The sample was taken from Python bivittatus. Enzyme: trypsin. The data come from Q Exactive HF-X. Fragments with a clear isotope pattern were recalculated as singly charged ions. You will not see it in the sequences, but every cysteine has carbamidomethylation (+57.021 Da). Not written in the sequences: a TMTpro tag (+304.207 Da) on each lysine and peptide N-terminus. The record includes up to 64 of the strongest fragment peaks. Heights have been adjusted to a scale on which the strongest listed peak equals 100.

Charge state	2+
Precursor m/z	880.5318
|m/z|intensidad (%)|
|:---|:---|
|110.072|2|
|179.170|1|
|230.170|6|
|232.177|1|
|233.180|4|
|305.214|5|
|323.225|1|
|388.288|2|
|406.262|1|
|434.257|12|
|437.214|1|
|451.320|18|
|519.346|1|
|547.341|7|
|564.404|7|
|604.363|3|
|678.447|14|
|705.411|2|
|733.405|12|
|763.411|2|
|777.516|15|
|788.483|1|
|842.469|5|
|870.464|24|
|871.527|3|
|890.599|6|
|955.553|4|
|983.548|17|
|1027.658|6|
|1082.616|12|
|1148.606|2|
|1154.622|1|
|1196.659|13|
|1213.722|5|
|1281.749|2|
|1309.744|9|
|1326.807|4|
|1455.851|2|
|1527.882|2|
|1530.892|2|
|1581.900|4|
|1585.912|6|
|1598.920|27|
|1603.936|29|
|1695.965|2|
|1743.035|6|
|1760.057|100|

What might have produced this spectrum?
EIGEHIVNIK, 99%

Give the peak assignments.
y1 = 451.320 | y2 = 564.404 | y3 = 678.447 | y4 = 777.516 | y5 = 890.599 | y6 = 1027.658 | y8 = 1213.722 | y9 = 1326.807 | b1 = 434.257 | b2 = 547.341 | b3 = 604.363 | b4 = 733.405 | b5 = 870.464 | b6 = 983.548 | b7 = 1082.616 | b8 = 1196.659 | b9 = 1309.744 | a1 = 406.262 | a2 = 519.346 | a4 = 705.411 | a5 = 842.469 | a6 = 955.553 | a9 = 1281.749 | precursor-H2O++ = 871.527 | precursor = 1760.057 | IGEH internal = 437.214 | imm(H) = 110.072 | tag ion = 305.214